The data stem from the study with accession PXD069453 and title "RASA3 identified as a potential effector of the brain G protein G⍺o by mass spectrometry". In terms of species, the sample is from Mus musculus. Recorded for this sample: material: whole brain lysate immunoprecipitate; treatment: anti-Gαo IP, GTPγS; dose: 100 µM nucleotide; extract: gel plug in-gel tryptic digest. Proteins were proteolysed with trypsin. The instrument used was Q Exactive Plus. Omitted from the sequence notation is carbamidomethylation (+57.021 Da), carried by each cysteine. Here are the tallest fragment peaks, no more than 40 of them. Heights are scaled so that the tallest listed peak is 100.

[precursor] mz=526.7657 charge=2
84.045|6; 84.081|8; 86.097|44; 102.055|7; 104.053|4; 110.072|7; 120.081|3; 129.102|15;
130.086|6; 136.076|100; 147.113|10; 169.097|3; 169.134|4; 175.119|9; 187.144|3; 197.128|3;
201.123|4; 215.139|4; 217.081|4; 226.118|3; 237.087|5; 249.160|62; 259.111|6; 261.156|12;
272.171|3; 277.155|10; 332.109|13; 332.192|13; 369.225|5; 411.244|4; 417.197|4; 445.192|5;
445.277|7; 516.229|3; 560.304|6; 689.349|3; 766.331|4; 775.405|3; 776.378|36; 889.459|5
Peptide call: YLSEDIANK (very strong)
Modifications: none
Elemental formula: C46H73N11O17
Precursor mass error: -1.7 ppm
Explained intensity: 82%
Backbone bonds with an ion: 8 of 8
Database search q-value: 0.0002
Protein match: 2-hydroxyacylsphingosine 1-beta-galactosyltransferase (Ugt8, Q64676)
Location: 299-307
Precursor neutral mass: 1051.517 Da
Peak identities: 84.045 imm. E-18, 84.081 imm. K-17, 86.097 imm. L/I, 102.055 imm. E, 129.102 y1-18, 130.086 y1-17, 136.076 imm. Y, 147.113 y1, 201.123 int(LS), 217.081 int(SE), 249.160 a2, 261.156 y2, 277.155 b2, 332.109 int(SED), 332.192 y3, 445.192 int(LSED), 445.277 y4, 560.304 y5, 689.349 y6, 776.378 y7, 889.459 y8